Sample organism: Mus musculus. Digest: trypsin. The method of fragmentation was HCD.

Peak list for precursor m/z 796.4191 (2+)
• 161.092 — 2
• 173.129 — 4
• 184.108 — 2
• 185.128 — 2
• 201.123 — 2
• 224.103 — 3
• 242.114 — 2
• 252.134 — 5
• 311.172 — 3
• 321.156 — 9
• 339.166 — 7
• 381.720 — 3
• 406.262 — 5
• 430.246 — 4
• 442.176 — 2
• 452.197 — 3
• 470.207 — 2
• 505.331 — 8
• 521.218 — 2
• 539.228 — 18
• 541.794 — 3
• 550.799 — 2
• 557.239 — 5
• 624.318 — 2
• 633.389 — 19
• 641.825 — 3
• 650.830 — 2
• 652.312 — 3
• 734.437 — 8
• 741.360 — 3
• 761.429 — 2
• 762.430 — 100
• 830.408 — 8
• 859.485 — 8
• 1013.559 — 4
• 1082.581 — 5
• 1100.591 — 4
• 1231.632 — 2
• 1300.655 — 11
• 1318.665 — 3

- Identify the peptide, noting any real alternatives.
  1) (tmtpro)-TVQEPPGSMSIAA, probability 0.99

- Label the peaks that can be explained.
  y2 at 161.092 | internal SI-CO at 173.129 | internal IA at 185.128 | internal SI at 201.123 | internal PGS-H2O at 224.103 | internal PGS at 242.114 | internal PPG at 252.134 | internal PPGS at 339.166 | b1 at 406.262 | internal PPGSM at 470.207 | b2 at 505.331 | internal PPGSMS at 557.239 | b3 at 633.389 | a4 at 734.437 | b4 at 762.430 | y9 at 830.408 | b5 at 859.485 | b7 at 1013.559 | b8-H2O at 1082.581 | b8 at 1100.591 | b9 at 1231.632 | b10-H2O at 1300.655 | b10 at 1318.665

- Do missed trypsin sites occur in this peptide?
  No, none.

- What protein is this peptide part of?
  RAB11-binding protein RELCH (Relch, Q148V7), residues 1171 to 1183.